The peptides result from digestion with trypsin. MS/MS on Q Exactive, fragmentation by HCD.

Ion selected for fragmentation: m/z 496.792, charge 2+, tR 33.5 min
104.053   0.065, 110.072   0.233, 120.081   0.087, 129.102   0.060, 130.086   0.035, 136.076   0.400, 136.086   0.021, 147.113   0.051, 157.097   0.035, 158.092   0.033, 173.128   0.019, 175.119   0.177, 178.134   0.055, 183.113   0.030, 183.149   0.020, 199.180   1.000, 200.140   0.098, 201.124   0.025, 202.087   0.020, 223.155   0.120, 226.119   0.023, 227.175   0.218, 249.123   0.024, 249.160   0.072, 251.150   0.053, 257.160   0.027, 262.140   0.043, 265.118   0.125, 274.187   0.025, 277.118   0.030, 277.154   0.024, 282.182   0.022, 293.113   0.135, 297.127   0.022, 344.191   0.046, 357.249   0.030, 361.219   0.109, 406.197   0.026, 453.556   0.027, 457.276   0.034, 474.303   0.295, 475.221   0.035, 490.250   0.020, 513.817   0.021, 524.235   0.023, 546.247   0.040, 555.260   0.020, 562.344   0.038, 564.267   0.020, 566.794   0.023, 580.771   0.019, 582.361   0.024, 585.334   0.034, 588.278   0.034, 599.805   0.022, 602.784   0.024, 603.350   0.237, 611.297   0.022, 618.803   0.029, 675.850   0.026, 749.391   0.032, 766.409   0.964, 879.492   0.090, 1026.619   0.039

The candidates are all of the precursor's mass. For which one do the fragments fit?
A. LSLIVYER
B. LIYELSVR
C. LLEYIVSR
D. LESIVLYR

Which one? B, LIYELSVR.

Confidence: 99%
Assigned peaks: 136.076 Y immonium, 158.092 y1-NH3, 173.128 int(LS-CO), 175.119 y1, 183.113 int(LS-H2O), 199.180 a2, 201.124 int(LS), 227.175 b2, 249.160 int(IY-CO), 257.160 y2-NH3, 265.118 int(YE-CO), 274.187 y2, 277.154 int(IY), 293.113 int(YE), 344.191 y3-NH3, 361.219 y3, 406.197 int(IYE), 457.276 y4-NH3, 474.303 y4, 585.334 y5-H2O, 603.350 y5, 766.409 y6, 879.492 y7